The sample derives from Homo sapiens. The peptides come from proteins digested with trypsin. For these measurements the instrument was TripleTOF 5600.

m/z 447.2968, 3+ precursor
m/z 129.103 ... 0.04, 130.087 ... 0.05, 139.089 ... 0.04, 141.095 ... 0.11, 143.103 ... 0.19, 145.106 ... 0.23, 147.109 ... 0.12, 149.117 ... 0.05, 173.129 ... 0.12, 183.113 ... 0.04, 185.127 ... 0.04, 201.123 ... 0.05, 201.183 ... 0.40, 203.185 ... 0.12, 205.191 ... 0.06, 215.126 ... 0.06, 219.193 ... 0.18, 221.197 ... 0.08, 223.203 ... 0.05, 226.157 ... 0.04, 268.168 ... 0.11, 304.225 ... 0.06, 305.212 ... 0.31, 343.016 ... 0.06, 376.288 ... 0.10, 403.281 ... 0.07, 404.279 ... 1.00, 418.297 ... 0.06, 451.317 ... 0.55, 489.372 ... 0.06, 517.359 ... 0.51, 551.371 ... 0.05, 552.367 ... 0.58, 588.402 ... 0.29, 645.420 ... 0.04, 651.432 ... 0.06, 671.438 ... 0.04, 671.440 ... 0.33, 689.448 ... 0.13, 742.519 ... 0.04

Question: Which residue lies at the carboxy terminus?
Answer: K, lysine.

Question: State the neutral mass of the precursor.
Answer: 1338.869 Da [(m/z − 1.00728) × 3].

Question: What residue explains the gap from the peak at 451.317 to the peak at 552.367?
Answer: A gap of 101.050 fits threonine (T), residue mass 101.048.

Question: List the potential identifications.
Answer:
- [iTRAQ8plex]-VLATVTK[iTRAQ8plex], high

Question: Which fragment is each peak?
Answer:
451.32,y1
552.37,y2
651.43,y3
404.28,b1
517.36,b2
588.40,b3
689.45,b4
671.44,b4-H2O
376.29,a1
489.37,a2
173.13,internal-TV-CO
183.11,internal-TV-H2O
185.13,internal-LA
201.12,internal-TV
305.21,intact tag